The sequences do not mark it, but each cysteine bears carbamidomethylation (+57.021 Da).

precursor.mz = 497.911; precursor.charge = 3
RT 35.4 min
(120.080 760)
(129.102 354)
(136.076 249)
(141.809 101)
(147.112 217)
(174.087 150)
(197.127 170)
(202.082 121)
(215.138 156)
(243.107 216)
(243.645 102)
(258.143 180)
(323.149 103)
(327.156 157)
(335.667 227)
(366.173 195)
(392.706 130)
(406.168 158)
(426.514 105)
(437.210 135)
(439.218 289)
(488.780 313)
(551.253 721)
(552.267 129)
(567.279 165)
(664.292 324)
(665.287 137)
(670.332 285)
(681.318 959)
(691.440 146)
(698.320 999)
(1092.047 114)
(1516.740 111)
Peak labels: 147.112 -> y1; 439.218 -> y3; 567.279 -> y4; 681.318 -> y5; 366.173 -> b3; 437.210 -> b4; 551.253 -> b5; 698.320 -> b6; 129.102 -> y1-H2O; 258.143 -> y2-H2O; 664.292 -> y5-NH3; 243.107 -> int NQ; 406.168 -> int NQY; 120.080 -> imm(F); 136.076 -> imm(Y)
Rank 1: DLHANFINQYEK
How sure: 99%
Lower-ranked matches: nothing close
Elemental formula: C67H98N18O21
Share of listed intensity explained: 68%
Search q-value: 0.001
Taxon: Caenorhabditis elegans
Precursor neutral mass: 1490.711 Da

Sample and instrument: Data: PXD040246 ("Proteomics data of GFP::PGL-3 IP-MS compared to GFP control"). The sample was obtained from Caenorhabditis elegans. Experimental condition: material: embryos; treatment: heat stress (26 °C); extract: GFP-Trap immunoprecipitation. The peptides result from digestion with trypsin. Spectra from Orbitrap Exploris 480, fragmentation method HCD.